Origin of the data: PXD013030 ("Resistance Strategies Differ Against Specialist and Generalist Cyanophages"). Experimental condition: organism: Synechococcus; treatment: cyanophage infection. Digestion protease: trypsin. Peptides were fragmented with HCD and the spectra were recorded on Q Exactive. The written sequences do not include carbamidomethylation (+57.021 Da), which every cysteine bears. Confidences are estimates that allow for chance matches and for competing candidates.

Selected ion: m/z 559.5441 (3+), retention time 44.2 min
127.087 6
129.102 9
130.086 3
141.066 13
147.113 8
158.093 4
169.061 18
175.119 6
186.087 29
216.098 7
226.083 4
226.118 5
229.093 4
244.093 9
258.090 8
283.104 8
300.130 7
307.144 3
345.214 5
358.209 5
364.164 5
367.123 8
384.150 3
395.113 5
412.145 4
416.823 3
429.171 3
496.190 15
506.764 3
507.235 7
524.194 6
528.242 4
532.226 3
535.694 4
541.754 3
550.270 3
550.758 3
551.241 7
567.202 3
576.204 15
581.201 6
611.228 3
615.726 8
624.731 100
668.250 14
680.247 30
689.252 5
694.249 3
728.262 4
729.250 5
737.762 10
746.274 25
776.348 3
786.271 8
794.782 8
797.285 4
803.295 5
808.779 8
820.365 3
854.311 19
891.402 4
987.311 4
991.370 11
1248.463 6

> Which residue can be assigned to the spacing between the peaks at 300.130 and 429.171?
gap=129.041; residue=glutamate (E); residue mass=129.043

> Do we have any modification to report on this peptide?
No, none to report.

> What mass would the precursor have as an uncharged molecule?
It comes to 1675.610 Da, via (m/z − 1.00728) × 3.

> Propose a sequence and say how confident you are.
ANNEPCHGEGSCGCK
Confidence: firm, 99%
Other contenders: none

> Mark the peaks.
147.11  y1 +K
307.14  y2 +C
364.16  y3 +G
524.19  y4 +C
611.23  y5 +S
668.25  y6 +G
797.29  y7 +E
854.31  y8 +G
991.37  y9 +H
496.19  y9^2+
576.20  y10^2+ +C
1248.46  y11 +P
624.73  y11^2+
689.25  y12^2+ +E
746.27  y13^2+ +N
803.30  y14^2+ +N
186.09  b2 +AN
300.13  b3 +N
429.17  b4 +E
129.10  y1-18
130.09  y1-17
567.20  y10-18^2+
615.73  y11-18^2+
680.25  y12-18^2+
737.76  y13-17^2+
794.78  y14-17^2+
169.06  b2-17
283.10  b3-17
412.15  b4-17
158.09  a2
216.10  int. NE-28
226.08  int. NE-18
229.09  int. NN
244.09  int. NE
258.09  int. PC

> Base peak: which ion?
The peak at m/z 624.731 is the ion y11^2+, which here means the last 11 residues (PCHGEGSCGCK), charge 2+.

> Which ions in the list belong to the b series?
b2, b3 and b4.

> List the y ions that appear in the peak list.
y1, y2, y3, y4, y5, y6, y7, y8, y9, y10, y11, y12, y13 and y14.

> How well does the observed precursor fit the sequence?
Theoretical m/z = 559.5452, thus error = -1.9 ppm.